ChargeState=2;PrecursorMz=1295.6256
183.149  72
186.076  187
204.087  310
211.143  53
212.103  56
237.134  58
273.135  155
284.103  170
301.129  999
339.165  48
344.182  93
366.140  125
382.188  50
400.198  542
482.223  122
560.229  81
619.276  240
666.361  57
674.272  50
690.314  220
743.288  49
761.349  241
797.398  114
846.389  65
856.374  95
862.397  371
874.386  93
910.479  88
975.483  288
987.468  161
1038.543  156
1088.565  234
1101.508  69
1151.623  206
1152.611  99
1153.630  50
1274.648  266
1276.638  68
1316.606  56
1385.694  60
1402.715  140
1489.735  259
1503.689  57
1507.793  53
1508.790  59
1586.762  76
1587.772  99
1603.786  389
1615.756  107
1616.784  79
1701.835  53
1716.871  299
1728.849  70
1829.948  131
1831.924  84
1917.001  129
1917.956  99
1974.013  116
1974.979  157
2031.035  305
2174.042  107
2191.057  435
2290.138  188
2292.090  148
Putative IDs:
1) YHVC[Carbamidomethyl]GGSLLNSQWLLTAAHC[Carbamidomethyl]FR | confident
PTMs: carbamidomethylation on C4 and carbamidomethylation on C20
Formula: C115H172N34O31S2
Calculated mass: 2589.2369 Da
Precursor mass error: -0.1 ppm
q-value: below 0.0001
Fragment annotation: {"237.134": "int HV", "273.135": "a2", "301.129": "b2", "382.188": "b3-H2O", "400.198": "b3", "482.223": "y3", "560.229": "b4", "619.276": "y4", "674.272": "b6", "690.314": "y5", "743.288": "b7-H2O", "761.349": "y6", "846.389": "a8", "856.374": "b8-H2O", "862.397": "y7", "874.386": "b8", "975.483": "y8", "987.468": "b9", "1088.565": "y9", "1101.508": "b10", "1274.648": "y10", "1316.606": "b12", "1385.694": "y11-NH3", "1402.715": "y11", "1489.735": "y12", "1586.762": "y13-NH3", "1587.772": "a14", "1603.786": "y13", "1615.756": "b14", "1716.871": "y14", "1728.849": "b15", "1829.948": "y15", "1917.001": "y16", "1974.013": "y17", "2031.035": "y18", "2174.042": "y19-NH3", "2191.057": "y19", "2290.138": "y20"}

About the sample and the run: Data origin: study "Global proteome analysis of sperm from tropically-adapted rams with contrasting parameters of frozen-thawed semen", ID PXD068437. The sample was sourced from Ovis aries. Sample conditions: strain: hair sheep. Protease: trypsin. Which instrument? Q Exactive Plus.